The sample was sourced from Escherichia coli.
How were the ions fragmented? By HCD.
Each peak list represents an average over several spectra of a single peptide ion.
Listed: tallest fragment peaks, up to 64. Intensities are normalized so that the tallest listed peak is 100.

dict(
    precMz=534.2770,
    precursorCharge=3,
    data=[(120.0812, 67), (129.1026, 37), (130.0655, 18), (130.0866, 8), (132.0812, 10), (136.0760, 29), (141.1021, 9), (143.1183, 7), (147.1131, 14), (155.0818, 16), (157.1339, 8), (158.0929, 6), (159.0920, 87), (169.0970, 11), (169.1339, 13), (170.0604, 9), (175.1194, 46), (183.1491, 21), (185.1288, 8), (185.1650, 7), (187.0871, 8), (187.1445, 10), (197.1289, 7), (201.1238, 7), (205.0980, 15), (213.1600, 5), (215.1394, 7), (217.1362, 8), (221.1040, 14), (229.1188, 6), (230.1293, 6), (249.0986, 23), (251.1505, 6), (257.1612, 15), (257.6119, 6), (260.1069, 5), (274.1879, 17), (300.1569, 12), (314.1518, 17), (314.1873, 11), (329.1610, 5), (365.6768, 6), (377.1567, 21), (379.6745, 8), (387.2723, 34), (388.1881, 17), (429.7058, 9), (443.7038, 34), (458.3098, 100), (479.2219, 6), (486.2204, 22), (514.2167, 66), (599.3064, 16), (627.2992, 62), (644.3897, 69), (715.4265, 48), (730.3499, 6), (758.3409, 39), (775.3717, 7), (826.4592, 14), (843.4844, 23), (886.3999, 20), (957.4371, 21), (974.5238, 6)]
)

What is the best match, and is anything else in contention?
Q(pyro)HQHLMQAWAIVR
Est. probability: 99%
Also possible: nothing close

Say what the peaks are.
- internal AI-CO, 157.1339
- y1-NH3+, 158.0929
- immonium W, 159.0920
- y1+, 175.1194
- internal AI, 185.1288
- internal IV-CO, 185.1650
- internal IV, 213.1600
- a2+, 221.1040
- b2+, 249.0986
- internal HL, 251.1505
- y2-NH3+, 257.1612
- b4++, 257.6119
- internal MQ, 260.1069
- y2+, 274.1879
- b5++, 314.1518
- y5-NH3++, 314.1873
- internal AWA, 329.1610
- b3+, 377.1567
- b6++, 379.6745
- y3+, 387.2723
- b7++, 443.7038
- y4+, 458.3098
- b8++, 479.2219
- a4+, 486.2204
- b4+, 514.2167
- a5+, 599.3064
- b5+, 627.2992
- y5+, 644.3897
- y6+, 715.4265
- a6+, 730.3499
- b6+, 758.3409
- y7-NH3+, 826.4592
- y7+, 843.4844
- b7+, 886.3999
- b8+, 957.4371
- y8+, 974.5238

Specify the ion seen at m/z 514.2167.
The ion observed at m/z 514.2167 is b4+. It represents the first 4 residues (QHQH), charge 1+.